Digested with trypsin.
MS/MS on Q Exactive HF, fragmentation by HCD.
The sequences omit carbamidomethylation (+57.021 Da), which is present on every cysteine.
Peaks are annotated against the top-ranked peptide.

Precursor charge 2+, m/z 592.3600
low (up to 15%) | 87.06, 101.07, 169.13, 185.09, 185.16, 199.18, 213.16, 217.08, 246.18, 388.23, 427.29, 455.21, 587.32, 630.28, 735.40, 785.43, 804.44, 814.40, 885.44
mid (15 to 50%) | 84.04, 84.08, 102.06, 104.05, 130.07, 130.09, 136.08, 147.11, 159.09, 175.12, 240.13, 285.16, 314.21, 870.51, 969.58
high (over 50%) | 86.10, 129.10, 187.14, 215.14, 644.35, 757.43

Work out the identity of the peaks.
175.12 -> y1 +R, 388.23 -> y4 +GVG, 587.32 -> y6 +AQ, 644.35 -> y7 +G, 757.43 -> y8 +I, 870.51 -> y9 +L, 969.58 -> y10 +V, 215.14 -> b2 +TL, 314.21 -> b3 +V, 427.29 -> b4 +L, 187.14 -> a2, 185.16 -> int(LV-CO), 213.16 -> int(LV), 285.16 -> int(QGV), 84.04 -> imm. Q-NH3, 86.10 -> imm. L/I, 101.07 -> imm. Q

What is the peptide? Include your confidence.
TLVLIGAQGVGR - 99%

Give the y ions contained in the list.
y1, y4, y6, y7, y8, y9 and y10.

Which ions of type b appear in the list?
b2, b3 and b4.

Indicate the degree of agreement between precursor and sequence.
Against the calculated m/z of 592.3615, the error is -2.5 ppm.